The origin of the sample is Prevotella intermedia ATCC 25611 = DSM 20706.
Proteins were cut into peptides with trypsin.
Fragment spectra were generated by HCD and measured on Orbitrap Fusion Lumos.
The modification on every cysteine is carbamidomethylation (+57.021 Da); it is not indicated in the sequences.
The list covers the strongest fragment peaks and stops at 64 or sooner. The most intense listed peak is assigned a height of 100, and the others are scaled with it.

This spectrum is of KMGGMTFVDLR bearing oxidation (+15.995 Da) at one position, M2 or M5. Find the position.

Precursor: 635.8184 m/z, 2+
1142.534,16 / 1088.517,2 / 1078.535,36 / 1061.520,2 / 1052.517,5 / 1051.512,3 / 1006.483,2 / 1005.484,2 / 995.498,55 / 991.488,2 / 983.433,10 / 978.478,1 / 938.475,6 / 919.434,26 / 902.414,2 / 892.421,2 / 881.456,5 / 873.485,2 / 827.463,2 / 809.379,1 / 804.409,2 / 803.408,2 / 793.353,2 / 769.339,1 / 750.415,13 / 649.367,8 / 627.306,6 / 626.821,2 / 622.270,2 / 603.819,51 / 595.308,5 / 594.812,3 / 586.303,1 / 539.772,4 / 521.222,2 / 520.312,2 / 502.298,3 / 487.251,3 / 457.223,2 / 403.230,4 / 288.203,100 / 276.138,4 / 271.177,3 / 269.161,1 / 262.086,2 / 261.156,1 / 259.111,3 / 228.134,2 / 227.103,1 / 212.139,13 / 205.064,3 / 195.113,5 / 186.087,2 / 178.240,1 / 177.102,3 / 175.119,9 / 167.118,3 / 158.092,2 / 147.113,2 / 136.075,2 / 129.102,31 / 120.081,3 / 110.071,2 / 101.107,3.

Take y7+ at 881.456, y8+ at 938.475 and y9+ at 995.498: this evidence fits M2 and not M5. Site: M2. Peptide: KM(+15.99)GGMTFVDLR.

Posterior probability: 0.99
Interpreted peaks: 175.12 y1+; 288.20 y2+; 403.23 y3+; 502.30 y4+; 649.37 y5+; 750.42 y6+; 881.46 y7+; 938.48 y8+; 995.50 y9+; 1142.53 y10+; 276.14 b2+; 521.22 b5+; 622.27 b6+; 769.34 b7+; 983.43 b9+; 158.09 y1-NH3+; 271.18 y2-NH3+; 978.48 y9-NH3+; 1078.54 y10-CH4SO+; 212.14 b2-CH4SO+; 259.11 b2-NH3+; 269.16 b3-CH4SO+; 457.22 b5-CH4SO+; 804.41 b8-CH4SO+; 919.43 b9-CH4SO+; 101.11 a1+; 603.82 p-CH4SO++; 627.31 p-NH3++; 205.06 int. M(+15.99)G; 262.09 int. M(+15.99)GG; 120.08 Imm-F